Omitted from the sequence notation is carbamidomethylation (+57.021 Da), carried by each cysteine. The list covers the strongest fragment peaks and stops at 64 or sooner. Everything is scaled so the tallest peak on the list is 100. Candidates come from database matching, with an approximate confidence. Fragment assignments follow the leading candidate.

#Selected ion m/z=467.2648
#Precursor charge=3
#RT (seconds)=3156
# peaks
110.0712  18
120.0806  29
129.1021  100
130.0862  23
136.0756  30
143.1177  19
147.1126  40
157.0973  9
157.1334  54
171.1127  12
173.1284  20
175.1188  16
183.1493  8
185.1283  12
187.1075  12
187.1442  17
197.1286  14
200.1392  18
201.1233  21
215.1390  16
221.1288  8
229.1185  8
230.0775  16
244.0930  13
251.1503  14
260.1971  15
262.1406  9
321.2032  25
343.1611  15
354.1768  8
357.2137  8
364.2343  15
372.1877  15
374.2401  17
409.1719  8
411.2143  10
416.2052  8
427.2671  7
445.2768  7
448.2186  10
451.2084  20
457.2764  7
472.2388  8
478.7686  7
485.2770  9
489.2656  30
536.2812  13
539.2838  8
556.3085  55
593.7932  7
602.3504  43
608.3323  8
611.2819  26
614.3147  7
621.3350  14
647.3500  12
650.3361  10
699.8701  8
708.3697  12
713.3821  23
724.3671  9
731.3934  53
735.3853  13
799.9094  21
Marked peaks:
147.1126 → y1 +K
260.1971 → y2 +L
374.2401 → y3 +N
489.2656 → y4 +D
602.3504 → y5 +L
731.3934 → y6 +E
608.3323 → y10^2+
185.1283 → b2 +AI
427.2671 → b4 +KN
556.3085 → b5 +E
129.1021 → y1-18
130.0862 → y1-17
357.2137 → y3-17
472.2388 → y4-17
713.3821 → y6-18
539.2838 → b5-17
157.1334 → a2
343.1611 → LDN internal
354.1768 → KNE-18 internal
372.1877 → KNE internal
Potential peptides:
1. AIKNEIELDNLK, probability 99%
Elemental formula: C61H106N16O21
Mass error: +0.5 ppm
Backbone bonds with an ion: 9 of 11
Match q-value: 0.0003
Measured neutral mass: 1398.773 Da
Residues the ladder does not order: A1-I2, K3-N4

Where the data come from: The proteins had been digested by trypsin. Spectra were acquired by HCD fragmentation; the instrument was Orbitrap Exploris 480.